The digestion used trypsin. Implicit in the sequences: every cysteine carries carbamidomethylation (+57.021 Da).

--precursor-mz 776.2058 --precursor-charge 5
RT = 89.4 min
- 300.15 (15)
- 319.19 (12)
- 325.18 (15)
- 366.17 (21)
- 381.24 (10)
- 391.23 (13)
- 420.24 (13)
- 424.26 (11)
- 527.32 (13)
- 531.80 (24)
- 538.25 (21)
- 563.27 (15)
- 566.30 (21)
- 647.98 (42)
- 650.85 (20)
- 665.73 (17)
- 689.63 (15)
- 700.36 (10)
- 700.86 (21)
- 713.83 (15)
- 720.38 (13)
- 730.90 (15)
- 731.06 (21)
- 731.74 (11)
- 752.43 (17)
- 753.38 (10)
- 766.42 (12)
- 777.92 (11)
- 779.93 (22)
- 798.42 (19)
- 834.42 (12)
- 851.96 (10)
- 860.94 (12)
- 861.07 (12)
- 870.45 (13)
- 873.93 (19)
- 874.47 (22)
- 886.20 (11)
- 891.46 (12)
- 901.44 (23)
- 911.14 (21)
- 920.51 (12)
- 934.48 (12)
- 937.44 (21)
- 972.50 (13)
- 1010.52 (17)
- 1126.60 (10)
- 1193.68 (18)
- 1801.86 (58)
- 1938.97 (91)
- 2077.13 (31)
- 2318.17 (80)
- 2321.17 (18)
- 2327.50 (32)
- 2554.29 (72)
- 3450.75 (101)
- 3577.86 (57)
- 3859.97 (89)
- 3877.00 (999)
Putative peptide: DALKPNLVQTLEHVPAIVHGGPFANIAHGCNSVTATK (confidence 90%)
PTMs: only the fixed ones
Theoretical neutral mass: 3876.0105 Da
Explained intensity: 55%
Measured neutral mass: 3875.993 Da
Annotated peaks: 420.24 = y4, 720.38 = y7 +NSV, 937.44 = y9 +GC, 1801.86 = y18, 901.44 = y18^2+, 3577.86 = y34, 300.15 = b3 +DAL, 752.43 = b7, 1193.68 = b11, 779.93 = b14^2+ +EHV, 920.51 = b17^2+ +PAI, 713.83 = y14-NH3^2+, 531.80 = b10-H2O^2+, 3877.00 = prec